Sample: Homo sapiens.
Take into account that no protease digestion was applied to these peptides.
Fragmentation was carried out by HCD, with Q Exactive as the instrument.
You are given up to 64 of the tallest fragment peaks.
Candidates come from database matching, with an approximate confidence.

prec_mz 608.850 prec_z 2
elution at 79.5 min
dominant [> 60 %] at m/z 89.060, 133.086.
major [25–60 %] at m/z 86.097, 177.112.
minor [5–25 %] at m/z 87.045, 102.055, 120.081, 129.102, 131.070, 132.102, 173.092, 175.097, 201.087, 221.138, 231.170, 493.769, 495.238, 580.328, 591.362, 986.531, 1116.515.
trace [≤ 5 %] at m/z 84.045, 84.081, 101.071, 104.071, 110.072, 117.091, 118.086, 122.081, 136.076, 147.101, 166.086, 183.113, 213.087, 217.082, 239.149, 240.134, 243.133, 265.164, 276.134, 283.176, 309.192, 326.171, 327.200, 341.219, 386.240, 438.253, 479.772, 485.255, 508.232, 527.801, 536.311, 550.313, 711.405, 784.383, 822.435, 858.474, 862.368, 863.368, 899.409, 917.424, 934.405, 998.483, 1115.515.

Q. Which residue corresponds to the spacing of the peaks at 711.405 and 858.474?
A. A gap of 147.069 fits phenylalanine (F), residue mass 147.068.

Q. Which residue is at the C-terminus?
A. Residue: valine (V).

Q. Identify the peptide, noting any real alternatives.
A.
#1 KEKPDIFQLV, 99%

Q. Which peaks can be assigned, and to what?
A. {"y1": 118.086, "y2": 231.170, "b3": 386.240, "b6": 711.405, "b7": 858.474, "b8": 986.531, "b8 2+": 493.769, "b9 2+": 550.313, "y3-H2O": 341.219, "b2-H2O": 240.134, "b8-NH3 2+": 485.255, "imm(E-H2O)": 84.045, "imm(K-NH3)": 84.081, "imm(L/I)": 86.097, "imm(Q)": 101.071, "imm(E)": 102.055, "imm(F)": 120.081}